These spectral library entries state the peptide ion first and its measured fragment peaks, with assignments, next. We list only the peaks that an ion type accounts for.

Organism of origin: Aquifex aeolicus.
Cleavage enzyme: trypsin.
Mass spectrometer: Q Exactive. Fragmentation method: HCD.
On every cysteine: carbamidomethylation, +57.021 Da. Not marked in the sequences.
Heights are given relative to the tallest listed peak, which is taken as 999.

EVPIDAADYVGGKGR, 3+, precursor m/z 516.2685
175.119 | 380 "y1"; 183.149 | 806 "internal PI-28"; 187.072 | 237 "internal DA"
201.124 | 999 "a2"; 211.144 | 185 "internal PI"; 229.119 | 209 "b2"
300.156 | 177 "internal IDA"; 326.170 | 262 "b3"; 440.228 | 353 "y13(3+)"
474.279 | 918 "y5"; 497.262 | 168 "y10(2+)"; 554.773 | 640 "y11(2+)"
573.347 | 302 "y6"; 583.270 | 309 "internal PIDAAD"; 611.313 | 230 "y12(2+)"
659.844 | 235 "y13(2+)"; 736.411 | 281 "y7"; 851.433 | 252 "y8"
922.465 | 175 "y9"; 993.517 | 157 "y10"; 1108.541 | 333 "y11"
Certainty: 99%

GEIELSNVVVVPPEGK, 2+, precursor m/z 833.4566
187.071 | 47 "b2"; 201.123 | 75 "internal LS"; 243.134 | 42 "internal EI"
300.156 | 45 "b3"; 429.198 | 56 "b4"; 430.230 | 50 "y4"
509.269 | 47 "y5-18"; 527.282 | 999 "y5"; 626.355 | 96 "y6"
725.419 | 45 "y7"; 842.425 | 33 "b8"; 941.494 | 32 "b9"
1037.590 | 33 "y10"; 1124.622 | 56 "y11"
Certainty: 99%

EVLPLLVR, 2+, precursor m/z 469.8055
175.119 | 83 "y1"; 183.149 | 100 "internal LP-28"; 185.165 | 16 "internal VL-28"
201.123 | 344 "a2"; 211.108 | 70 "b2-18"; 211.144 | 65 "internal LP"
213.159 | 14 "internal VL"; 229.118 | 255 "b2"; 257.160 | 13 "y2-17"
274.187 | 48 "y2"; 299.207 | 375 "y5(2+)"; 324.190 | 18 "b3-18"
324.228 | 30 "internal LPL"; 355.749 | 37 "y6(2+)"; 370.244 | 15 "y3-17"
387.271 | 173 "y3"; 421.243 | 17 "b4-18"; 500.355 | 152 "y4"
580.382 | 30 "y5-17"; 597.408 | 999 "y5"; 693.466 | 11 "y6-17"
710.491 | 238 "y6"
Certainty: 99%